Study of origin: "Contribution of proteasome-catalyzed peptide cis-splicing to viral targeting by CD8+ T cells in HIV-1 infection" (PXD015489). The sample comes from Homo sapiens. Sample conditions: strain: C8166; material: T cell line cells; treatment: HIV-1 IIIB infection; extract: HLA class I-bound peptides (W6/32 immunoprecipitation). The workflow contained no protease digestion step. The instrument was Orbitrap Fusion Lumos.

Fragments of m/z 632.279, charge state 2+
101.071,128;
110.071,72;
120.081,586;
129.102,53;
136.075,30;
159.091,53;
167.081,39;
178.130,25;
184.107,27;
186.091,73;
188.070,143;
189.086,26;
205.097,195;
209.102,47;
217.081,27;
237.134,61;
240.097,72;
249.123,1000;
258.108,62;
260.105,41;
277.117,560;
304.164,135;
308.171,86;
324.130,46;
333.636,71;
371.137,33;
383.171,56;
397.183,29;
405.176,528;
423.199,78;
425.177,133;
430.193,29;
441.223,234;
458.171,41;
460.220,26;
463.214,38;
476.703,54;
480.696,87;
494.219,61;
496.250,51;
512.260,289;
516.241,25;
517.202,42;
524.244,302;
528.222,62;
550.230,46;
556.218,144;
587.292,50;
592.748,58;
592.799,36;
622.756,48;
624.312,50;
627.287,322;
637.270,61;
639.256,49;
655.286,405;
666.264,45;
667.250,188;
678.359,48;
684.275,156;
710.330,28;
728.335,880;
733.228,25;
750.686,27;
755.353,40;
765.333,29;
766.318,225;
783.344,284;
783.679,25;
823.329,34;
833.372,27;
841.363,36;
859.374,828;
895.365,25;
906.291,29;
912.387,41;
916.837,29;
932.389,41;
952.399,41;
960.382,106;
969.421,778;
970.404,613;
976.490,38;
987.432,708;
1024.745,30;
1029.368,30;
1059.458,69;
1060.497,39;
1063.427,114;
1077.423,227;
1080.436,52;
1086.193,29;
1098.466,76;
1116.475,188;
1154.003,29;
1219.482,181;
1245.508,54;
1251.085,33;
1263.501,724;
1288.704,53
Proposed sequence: FEQMTDAHVW - almost certain
Modified residues: none | Elemental formula: C57H78N14O17S | Theoretical neutral mass: 1262.5390 Da | Intensity explained: 65% | Bond coverage: 9 of 9 | From protein: Neurolysin, mitochondrial (NLN, Q9BYT8) | Location: 405-414 | Taxon: Homo sapiens | Measured neutral mass: 1262.543 Da
Marked peaks: a2 (249.123), y6 (728.335), y7 (859.374), y8-H2O (969.421), y8 (987.432), y8-NH3 (970.404), Imm-F (120.081), b2 (277.117), b3 (405.176), y5 (627.287), y4 (512.260), y3 (441.223), y1 (205.097), y9 (1116.475), y2 (304.164), int(TDAH) (425.177), Imm-Q (101.071), b8 (960.382), b8++ (480.696), int(AHV) (308.171), int(DAHV) (423.199), y9-H2O (1098.466), Imm-H (110.071), int(EQ-H2O) (240.097), b9 (1059.458), int(EQ) (258.108), int(HV) (237.134), y8++ (494.219), Imm-W (159.091), int(AH) (209.102), y9-NH3++ (550.230), int(DAH) (324.130), int(QM) (260.105), a8 (932.389), y7-H2O (841.363), b7 (823.329), y7++ (430.193), y6-H2O (710.330), int(TD) (217.081), int(TD-CO) (189.086)